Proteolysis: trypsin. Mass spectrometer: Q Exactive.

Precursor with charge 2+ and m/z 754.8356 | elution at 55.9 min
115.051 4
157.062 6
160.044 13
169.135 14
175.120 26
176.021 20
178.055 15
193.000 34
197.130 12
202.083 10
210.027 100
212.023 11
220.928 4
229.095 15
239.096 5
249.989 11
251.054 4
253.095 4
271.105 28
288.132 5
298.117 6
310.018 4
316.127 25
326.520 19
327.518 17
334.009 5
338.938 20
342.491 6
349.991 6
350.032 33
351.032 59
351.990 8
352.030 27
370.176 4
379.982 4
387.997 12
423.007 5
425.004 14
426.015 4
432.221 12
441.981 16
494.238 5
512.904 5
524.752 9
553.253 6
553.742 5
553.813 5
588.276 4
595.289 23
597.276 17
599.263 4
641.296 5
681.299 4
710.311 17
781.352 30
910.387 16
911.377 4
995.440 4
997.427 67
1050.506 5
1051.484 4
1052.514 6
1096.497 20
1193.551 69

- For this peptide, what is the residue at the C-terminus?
  Residue: arginine (R).

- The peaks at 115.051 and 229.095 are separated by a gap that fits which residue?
  Gap 114.044: asparagine (N), residue mass 114.043.

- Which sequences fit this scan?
    GGNSPVSEADYAADR 0.99

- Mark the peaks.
  115.05 is b2+, 175.12 is y1+, 229.10 is b3+, 288.13 is a4+, 298.12 is b4-H2O+, 316.13 is b4+, 432.22 is y4+, 494.24 is b6-H2O+, 588.28 is y11-H2O++, 595.29 is y5+, 597.28 is y11++, 710.31 is y6+, 781.35 is y7+, 910.39 is y8+, 997.43 is y9+, 1096.50 is y10+, 1193.55 is y11+